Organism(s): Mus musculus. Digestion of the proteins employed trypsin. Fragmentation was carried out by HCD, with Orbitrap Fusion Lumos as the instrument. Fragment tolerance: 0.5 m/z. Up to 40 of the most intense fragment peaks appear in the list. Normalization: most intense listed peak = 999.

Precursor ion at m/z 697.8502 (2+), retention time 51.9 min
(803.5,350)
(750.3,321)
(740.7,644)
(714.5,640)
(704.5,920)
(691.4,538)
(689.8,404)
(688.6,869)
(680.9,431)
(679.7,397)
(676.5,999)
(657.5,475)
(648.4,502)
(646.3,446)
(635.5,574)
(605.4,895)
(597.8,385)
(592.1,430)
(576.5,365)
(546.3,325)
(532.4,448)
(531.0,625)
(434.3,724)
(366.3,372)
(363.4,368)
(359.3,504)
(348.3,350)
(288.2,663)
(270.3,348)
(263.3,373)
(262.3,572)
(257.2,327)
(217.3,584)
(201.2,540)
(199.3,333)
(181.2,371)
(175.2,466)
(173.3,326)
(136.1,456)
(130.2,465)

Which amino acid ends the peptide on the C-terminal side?
Arginine (R).

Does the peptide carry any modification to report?
Yes. Mods: oxidation on M3 and carbamylation on K8.

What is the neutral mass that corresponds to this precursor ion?
1393.686 Da, calculated as (m/z − 1.00728) × 2.

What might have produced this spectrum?
SLM(ox)DEVVK(carb)ATSR (90%)

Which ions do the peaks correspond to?
175.2 y1, 262.3 y2, 363.4 y3, 434.3 y4, 605.4 y5, 704.5 y6, 803.5 y7, 201.2 b2, 348.3 b3, 691.4 b6, 173.3 a2

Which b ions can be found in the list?
b2, b3 and b6.